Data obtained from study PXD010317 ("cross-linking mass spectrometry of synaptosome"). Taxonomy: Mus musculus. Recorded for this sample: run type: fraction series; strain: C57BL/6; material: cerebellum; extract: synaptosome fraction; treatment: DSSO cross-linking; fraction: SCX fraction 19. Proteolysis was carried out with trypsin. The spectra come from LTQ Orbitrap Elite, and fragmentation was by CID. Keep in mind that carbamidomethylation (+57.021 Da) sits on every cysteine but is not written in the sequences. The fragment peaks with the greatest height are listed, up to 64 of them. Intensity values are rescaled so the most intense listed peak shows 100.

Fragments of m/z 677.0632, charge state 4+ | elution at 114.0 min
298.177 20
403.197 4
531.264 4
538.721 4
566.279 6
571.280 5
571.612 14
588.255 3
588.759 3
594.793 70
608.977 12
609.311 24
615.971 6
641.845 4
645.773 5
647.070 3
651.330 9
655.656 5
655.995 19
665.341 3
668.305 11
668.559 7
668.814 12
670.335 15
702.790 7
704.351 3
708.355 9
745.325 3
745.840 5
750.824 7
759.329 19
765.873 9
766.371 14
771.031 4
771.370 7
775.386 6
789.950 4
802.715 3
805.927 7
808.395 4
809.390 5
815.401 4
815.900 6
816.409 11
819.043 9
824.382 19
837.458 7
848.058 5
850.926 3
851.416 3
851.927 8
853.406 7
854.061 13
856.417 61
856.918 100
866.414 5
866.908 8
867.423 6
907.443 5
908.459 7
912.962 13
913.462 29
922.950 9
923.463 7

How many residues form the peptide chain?
The peptide has 24 residues.

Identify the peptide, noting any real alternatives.
#1 FSCFYHYAVDNLGADAVATGHYAR (99%)

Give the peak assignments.
- 538.721: b8++
- 566.279: y11++
- 588.255: b9++
- 588.759: b9++ 13C
- 594.793: y12++
- 645.773: b10++
- 651.330: y13++
- 702.790: b11++
- 704.351: y6+
- 708.355: y14++
- 750.824: b12-NH3++
- 759.329: b12++
- 765.873: y15++
- 766.371: y15++ 13C
- 771.031: y21+++
- 771.370: y21+++ 13C
- 775.386: y7+
- 815.401: y16++
- 815.900: y16++ 13C
- 816.409: y16++ 13C2
- 824.382: y22+++
- 850.926: y17++
- 853.406: y23+++
- 923.463: y18-H2O++

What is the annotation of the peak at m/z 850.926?
You are looking at y17++ at m/z 850.926, which corresponds to the last 17 residues (AVDNLGADAVATGHYAR), charge 2+.

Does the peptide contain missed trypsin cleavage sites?
No site was missed.

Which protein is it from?
Mitochondrial tRNA-specific 2-thiouridylase 1 (Trmu, Q9DAT5), residues 107 to 130.